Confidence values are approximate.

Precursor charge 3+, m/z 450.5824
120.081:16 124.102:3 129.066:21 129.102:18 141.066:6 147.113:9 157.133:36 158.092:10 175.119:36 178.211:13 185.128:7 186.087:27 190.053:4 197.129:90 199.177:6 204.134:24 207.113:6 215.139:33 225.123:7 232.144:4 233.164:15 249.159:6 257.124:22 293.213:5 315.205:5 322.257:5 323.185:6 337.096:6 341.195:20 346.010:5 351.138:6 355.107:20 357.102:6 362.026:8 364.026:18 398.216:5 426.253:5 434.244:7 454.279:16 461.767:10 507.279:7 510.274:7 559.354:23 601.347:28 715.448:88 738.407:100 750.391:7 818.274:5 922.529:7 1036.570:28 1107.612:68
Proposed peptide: EIANALHFLHGK (near certain, 99%)
PTMs: none; Elemental formula: C62H96N18O16; Calculated monoisotopic mass: 1348.7252 Da; Precursor error: +0.1 ppm; Share of listed intensity explained: 54%; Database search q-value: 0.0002; Measured neutral mass: 1348.725 Da; Residues whose order the peaks leave open: E1-I2
Fragment annotation:
120.081 16 immonium F
124.102 3 unknown
129.066 21 unknown
129.102 18 y1-H2O
141.066 6 unknown
147.113 9 y1
157.133 36 int(IA-CO)
158.092 10 int(AN-CO)
175.119 36 unknown
178.211 13 unknown
185.128 7 int(IA)
186.087 27 int(AN)
190.053 4 unknown
197.129 90 unknown
199.177 6 unknown
204.134 24 y2
207.113 6 unknown
215.139 33 a2
225.123 7 b2-H2O
232.144 4 unknown
233.164 15 unknown
249.159 6 unknown
257.124 22 int(ANA)
293.213 5 unknown
315.205 5 unknown
322.257 5 unknown
323.185 6 y3-H2O
337.096 6 unknown
341.195 20 y3
346.010 5 unknown
351.138 6 unknown
355.107 20 unknown
357.102 6 unknown
362.026 8 unknown
364.026 18 unknown
398.216 5 unknown
426.253 5 y7++
434.244 7 unknown
454.279 16 y4
461.767 10 y8++
507.279 7 unknown
510.274 7 y9-NH3++
559.354 23 unknown
601.347 28 y5
715.448 88 unknown
738.407 100 y6
750.391 7 unknown
818.274 5 unknown
922.529 7 y8
1036.570 28 y9
1107.612 68 y10

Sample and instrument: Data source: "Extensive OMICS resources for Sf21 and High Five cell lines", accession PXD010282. Organisms in this study: Spodoptera frugiperda and Trichoplusia ni. Recorded for this sample: strain: High Five; material: cells; extract: tryptic peptides, high pH reversed-phase prefractionated; method: MaxQuant Andromeda peak list, HCD FTMS. Digestion of the proteins employed trypsin. Where isotope peaks gave a fragment's charge, it was converted to its singly charged m/z.